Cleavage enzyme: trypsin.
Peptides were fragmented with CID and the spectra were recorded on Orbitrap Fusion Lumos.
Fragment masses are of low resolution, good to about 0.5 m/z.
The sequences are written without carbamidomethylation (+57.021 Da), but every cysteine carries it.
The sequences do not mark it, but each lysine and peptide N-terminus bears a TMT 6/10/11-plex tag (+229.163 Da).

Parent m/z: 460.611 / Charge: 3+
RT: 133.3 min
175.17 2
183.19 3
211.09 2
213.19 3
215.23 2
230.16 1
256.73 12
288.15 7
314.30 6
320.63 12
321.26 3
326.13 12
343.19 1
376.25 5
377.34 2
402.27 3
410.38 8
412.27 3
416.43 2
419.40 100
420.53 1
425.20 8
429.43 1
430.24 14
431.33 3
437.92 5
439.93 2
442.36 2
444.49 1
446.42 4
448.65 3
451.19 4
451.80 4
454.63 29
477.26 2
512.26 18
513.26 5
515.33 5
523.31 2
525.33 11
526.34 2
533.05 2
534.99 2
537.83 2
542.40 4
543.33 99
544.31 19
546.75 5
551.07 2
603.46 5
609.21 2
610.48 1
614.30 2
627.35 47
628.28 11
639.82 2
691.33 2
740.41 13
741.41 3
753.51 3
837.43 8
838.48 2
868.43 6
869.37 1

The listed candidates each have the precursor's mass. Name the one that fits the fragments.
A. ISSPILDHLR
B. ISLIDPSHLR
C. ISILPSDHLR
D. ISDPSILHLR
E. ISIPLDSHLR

ISIPLDSHLR, choice E.

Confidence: 99%
Matched peaks:
175.17  y1
288.15  y2
425.20  y3
213.19  y3++
512.26  y4
256.73  y4++
627.35  y5
314.30  y5++
740.41  y6
837.43  y7
419.40  y7++
430.24  b2
543.33  b3
320.63  b4++
753.51  b5
868.43  b6
546.75  b8++
603.46  b9++
412.27  b2-H2O
525.33  b3-H2O
402.27  a2
515.33  a3
454.63  precursor-H2O+++
431.33  b2 isotope
513.26  y4 isotope
526.34  b3-H2O isotope
544.31  b3 isotope
628.28  y5 isotope
741.41  y6 isotope
838.48  y7 isotope
869.37  b6 isotope